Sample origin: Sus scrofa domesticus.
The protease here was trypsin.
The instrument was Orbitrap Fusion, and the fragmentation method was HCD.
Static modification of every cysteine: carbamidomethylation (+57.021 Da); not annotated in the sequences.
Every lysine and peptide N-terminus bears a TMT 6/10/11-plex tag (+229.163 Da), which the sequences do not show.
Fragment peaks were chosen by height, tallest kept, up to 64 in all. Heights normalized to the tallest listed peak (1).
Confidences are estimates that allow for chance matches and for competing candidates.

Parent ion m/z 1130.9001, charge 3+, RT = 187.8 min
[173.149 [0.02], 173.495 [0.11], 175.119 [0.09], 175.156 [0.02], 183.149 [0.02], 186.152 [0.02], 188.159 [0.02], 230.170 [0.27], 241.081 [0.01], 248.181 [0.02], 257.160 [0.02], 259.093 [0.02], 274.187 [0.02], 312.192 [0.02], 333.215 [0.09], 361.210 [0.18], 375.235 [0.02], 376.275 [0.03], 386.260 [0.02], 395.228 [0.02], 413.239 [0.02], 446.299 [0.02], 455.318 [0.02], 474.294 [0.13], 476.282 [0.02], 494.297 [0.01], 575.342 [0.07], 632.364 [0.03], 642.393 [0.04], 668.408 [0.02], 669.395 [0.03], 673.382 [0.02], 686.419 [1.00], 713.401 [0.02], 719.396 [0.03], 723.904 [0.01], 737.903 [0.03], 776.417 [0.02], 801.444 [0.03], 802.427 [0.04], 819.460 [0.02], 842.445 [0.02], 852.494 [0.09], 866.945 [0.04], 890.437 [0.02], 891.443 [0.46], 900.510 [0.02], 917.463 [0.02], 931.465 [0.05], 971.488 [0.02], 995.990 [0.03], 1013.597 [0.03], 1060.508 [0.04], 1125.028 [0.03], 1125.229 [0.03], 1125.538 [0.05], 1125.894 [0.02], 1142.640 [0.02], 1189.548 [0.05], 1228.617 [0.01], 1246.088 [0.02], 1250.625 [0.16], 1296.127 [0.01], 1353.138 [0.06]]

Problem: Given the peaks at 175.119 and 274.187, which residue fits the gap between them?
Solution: Taking the difference yields 99.068, in agreement with valine (V), residue mass 99.068.

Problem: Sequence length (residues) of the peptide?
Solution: The peptide is 26 residues long.

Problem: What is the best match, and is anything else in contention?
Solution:
- MLTGSGDPKEEEEEEEELVDPLTTVR, 99%

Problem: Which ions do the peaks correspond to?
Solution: 175.119 is y1; 230.170 is cleaved tag; 241.081 is EE-H2O internal; 257.160 is y2-NH3; 259.093 is EE internal; 274.187 is y2; 312.192 is PLT internal; 333.215 is a1; 361.210 is b1; 375.235 is y3; 413.239 is PLTT internal; 446.299 is a2; 455.318 is PK internal; 474.294 is b2; 476.282 is y4; 575.342 is b3; 632.364 is b4; 668.408 is y6-H2O; 669.395 is y6-NH3; 673.382 is b9++; 686.419 is y6; 713.401 is PKEE internal; 719.396 is b5; 737.903 is b10++; 776.417 is b6; 801.444 is y7; 802.427 is b11++; 842.445 is PKEEE internal; 866.945 is b12++; 891.443 is b7; 900.510 is y8; 931.465 is b13++; 971.488 is PKEEEE internal; 995.990 is b14++; 1013.597 is y9; 1060.508 is b15++; 1125.028 is b16++; 1125.229 is precursor-NH3+++; 1125.538 is b16++ iso1; 1142.640 is y10; 1189.548 is b17++; 1246.088 is b18++; 1250.625 is y19++; 1353.138 is b20++

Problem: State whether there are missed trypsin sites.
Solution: Total missed: 1 (after K9).

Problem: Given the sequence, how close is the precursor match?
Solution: The error is -0.5 ppm relative to the theoretical m/z of 1130.9007.

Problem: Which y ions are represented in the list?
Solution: y1, y2, y3, y4, y6, y7, y8, y9, y10 and y19.

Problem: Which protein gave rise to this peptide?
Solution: Ubiquinol-cytochrome c reductase hinge protein (UQCRH, A0A4X1WAN4), residues 9 to 34.